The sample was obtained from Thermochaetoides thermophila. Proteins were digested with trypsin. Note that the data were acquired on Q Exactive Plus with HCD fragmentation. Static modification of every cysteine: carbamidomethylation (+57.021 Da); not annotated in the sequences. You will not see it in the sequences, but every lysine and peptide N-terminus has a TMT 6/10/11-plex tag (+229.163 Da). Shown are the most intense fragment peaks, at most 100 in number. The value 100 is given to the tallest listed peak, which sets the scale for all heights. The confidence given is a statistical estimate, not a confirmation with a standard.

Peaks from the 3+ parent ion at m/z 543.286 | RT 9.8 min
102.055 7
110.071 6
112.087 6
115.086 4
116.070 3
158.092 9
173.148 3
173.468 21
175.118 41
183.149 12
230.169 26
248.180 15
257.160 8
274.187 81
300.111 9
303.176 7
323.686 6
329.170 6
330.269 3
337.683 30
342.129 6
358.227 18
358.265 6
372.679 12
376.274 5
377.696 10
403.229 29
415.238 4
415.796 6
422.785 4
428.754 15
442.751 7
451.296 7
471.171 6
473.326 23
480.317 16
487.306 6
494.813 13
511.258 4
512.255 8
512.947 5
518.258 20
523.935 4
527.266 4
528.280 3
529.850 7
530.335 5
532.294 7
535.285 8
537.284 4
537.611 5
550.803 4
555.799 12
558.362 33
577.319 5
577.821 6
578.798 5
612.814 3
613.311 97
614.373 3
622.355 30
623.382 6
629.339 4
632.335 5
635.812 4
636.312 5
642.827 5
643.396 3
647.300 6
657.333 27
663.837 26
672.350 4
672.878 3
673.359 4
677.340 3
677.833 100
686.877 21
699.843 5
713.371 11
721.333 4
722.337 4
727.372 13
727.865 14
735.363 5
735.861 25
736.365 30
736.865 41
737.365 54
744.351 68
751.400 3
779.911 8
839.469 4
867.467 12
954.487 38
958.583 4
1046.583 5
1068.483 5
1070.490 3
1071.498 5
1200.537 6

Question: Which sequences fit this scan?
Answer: QCRPIPEDEVR
Posterior probability: 99%
Not ruled out: none

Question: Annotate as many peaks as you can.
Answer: 677.833 is b(9)++, 613.311 is b(8)++, 274.187 is y(2), 744.351 is y(6), 175.118 is y(1), 954.487 is y(8), 337.683 is b(3)++, 403.229 is y(3), 657.333 is b(3)-NH3, 230.169 is intact tag, 518.258 is b(2), 358.227 is b(1), 727.372 is b(10)++, 372.679 is y(6)++, 555.799 is b(7)++, 867.467 is b(5)-NH3, 377.696 is b(4)-NH3++, 158.092 is y(1)-NH3, 257.160 is y(2)-NH3, 102.055 is E immonium, 442.751 is b(5)++, 471.171 is internal-PEDE, 342.129 is internal-PED, 329.170 is b(3)-NH3++, 112.087 is R-NH3 immonium, 647.300 is y(5), 537.611 is prec-NH3+++, 636.312 is y(10)++ iso1, 635.812 is y(10)++, 537.284 is prec-H2O+++

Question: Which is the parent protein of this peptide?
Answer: Serine/threonine-protein phosphatase (CTHT_0032390, G0S563, Chaetomium thermophilum), residues 13 to 23.

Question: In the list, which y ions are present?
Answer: y1, y2, y3, y5, y6, y8 and y10.

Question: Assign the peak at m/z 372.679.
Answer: You are looking at y(6)++ at m/z 372.679, which corresponds to the last 6 residues (PEDEVR), charge 2+.